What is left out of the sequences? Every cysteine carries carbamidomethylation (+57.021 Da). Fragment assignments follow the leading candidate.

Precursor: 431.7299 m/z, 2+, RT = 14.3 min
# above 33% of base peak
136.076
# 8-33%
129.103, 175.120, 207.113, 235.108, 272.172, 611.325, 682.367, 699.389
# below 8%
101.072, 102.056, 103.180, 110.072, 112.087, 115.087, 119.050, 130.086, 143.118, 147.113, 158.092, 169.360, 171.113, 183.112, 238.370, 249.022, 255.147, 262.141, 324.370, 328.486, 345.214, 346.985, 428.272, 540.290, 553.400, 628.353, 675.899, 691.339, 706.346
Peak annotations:
175.120	y1 +R
272.172	y2 +P
428.272	y3 +R
628.353	y5 +AE
699.389	y6 +A
235.108	b2 +YA
158.092	y1-NH3
255.147	y2-NH3
540.290	y4-NH3
611.325	y5-NH3
682.367	y6-NH3
207.113	a2
102.056	immonium E
112.087	immonium R-NH3
136.076	immonium Y
ID: YAAERPR
Probability correct: 0.99
Mods: none
Precursor error: -0.5 ppm
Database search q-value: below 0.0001
Protein's organism: Bordetella bronchiseptica
Residues the ladder does not order: A3-E4

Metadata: Species sampled: Bordetella bronchiseptica. Sample details: material: cells; medium: Stainer-Scholte medium. Digestion of the proteins employed trypsin. Note that the instrument was Q Exactive.